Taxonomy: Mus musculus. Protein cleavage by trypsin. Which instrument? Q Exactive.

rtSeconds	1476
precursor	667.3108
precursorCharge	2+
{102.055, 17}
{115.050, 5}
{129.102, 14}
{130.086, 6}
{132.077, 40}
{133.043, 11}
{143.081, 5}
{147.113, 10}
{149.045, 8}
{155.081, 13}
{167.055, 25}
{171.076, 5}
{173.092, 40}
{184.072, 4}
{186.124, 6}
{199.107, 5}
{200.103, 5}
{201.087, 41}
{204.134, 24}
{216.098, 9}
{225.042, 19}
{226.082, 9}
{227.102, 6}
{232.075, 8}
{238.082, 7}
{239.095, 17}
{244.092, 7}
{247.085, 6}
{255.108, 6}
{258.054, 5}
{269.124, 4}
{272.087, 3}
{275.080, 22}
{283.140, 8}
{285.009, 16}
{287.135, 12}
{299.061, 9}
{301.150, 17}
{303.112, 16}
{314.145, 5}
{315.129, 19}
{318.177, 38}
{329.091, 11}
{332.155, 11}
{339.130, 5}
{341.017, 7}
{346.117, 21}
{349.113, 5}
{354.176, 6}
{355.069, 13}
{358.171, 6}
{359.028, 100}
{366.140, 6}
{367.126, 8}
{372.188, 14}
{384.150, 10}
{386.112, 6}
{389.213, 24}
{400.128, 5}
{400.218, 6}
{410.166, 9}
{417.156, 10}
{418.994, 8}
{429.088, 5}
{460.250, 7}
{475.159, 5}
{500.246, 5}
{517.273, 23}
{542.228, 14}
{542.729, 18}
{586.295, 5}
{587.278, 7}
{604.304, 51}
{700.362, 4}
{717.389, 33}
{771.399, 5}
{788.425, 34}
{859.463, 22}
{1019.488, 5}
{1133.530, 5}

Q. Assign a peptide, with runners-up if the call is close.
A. AENC[Carbamidomethyl]AALSGAANGK
Est. probability: 99%
Not ruled out: n/a

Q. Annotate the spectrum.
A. 102.06 (immonium E), 129.10 (y1-H2O), 130.09 (y1-NH3), 133.04 (immonium C(cam)), 143.08 (internal AA), 147.11 (y1), 173.09 (a2), 186.12 (y2-H2O), 200.10 (internal GAA), 201.09 (b2), 204.13 (y2), 216.10 (internal SGA), 226.08 (internal EN-H2O), 232.08 (internal C[Carbamidomethyl]A), 244.09 (internal EN), 247.09 (internal NC[Carbamidomethyl]-CO), 275.08 (internal NC[Carbamidomethyl]), 287.14 (a3), 301.15 (y3-NH3), 303.11 (internal C[Carbamidomethyl]AA), 314.15 (internal GAAN), 315.13 (b3), 318.18 (y3), 346.12 (internal NC[Carbamidomethyl]A), 372.19 (y4-NH3), 389.21 (y4), 417.16 (internal NC[Carbamidomethyl]AA), 460.25 (y5), 475.16 (b4), 500.25 (y6-NH3), 517.27 (y6), 586.30 (y7-H2O), 587.28 (y7-NH3), 604.30 (y7), 700.36 (y8-NH3), 717.39 (y8), 771.40 (y9-NH3), 788.43 (y9), 859.46 (y10), 1019.49 (y11), 1133.53 (y12)

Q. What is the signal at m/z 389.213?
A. m/z 389.213 corresponds to y4, i.e. the last 4 residues (ANGK), charge 1+.